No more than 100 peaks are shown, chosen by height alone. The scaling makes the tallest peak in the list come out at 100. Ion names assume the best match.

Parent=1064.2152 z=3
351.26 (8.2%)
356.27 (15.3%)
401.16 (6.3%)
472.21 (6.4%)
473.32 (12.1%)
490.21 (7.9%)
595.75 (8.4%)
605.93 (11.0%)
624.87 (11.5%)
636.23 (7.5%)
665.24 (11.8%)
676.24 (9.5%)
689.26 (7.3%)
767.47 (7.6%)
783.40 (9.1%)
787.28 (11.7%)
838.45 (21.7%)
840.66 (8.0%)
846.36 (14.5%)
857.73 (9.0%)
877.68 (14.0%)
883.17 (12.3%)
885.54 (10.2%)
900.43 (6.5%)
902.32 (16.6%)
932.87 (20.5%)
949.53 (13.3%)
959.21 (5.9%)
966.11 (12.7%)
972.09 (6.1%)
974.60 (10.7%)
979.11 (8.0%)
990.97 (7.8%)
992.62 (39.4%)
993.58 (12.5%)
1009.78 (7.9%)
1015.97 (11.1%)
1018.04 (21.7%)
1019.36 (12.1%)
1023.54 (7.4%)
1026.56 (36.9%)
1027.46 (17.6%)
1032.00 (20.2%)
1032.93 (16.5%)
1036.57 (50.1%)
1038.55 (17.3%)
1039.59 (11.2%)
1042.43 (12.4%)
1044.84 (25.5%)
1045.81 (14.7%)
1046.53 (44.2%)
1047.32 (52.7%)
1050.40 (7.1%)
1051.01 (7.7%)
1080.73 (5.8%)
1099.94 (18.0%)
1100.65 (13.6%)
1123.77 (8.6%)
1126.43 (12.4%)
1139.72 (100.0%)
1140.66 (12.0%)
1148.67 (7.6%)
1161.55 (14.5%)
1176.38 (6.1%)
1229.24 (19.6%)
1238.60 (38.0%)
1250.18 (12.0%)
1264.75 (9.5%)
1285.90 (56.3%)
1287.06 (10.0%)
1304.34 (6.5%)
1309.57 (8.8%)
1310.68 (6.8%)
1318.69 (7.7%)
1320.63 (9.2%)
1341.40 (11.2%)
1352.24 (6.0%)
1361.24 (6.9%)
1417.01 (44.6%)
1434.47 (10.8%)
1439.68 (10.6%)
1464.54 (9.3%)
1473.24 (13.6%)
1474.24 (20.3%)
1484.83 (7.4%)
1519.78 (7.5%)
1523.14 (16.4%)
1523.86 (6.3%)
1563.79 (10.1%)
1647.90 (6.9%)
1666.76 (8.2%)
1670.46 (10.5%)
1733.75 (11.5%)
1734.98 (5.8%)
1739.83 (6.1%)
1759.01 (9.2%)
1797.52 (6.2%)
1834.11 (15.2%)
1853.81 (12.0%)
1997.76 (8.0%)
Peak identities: 473.32: y4; 992.62: y8; 1139.72: y9 +F; 1238.60: y10 +V; 1309.57: y11 +A; 401.16: b4; 838.45: b8; 1009.78: b10 +GN; 1026.56: b20²⁺; 1099.94: b21²⁺ +F; 1285.90: b24²⁺ +DQE; 1473.24: b27²⁺ +FIN; 1523.14: b28²⁺ +V; 974.60: y8-H2O; 1464.54: b27-H2O²⁺; 993.58: y8 M+1; 1140.66: y9 M+1; 1310.68: y11 M+1
Potential peptides: {"ASLEKPLVGNLAPDFEAEAVFDQEFINVK": "99%"}
Formula: C146H224N34O46
Theoretical neutral mass: 3189.6234 Da
Explained intensity: 29%
Source protein: thioredoxin-dependent peroxiredoxin (KP509_26G053500, A0A8T2RKZ8)
Protein positions: 75-103
Species: Ceratopteris richardii
Observed mass: 3189.624 Da

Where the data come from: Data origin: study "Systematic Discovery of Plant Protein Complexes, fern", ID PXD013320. Organism(s): Ceratopteris richardii. The sample: run type: fraction series; material: frond extract; extract: native extract, size exclusion chromatography. Protein digestion was performed with trypsin. Instrument: Orbitrap Fusion. MS2 resolution: low (0.5 m/z tolerance).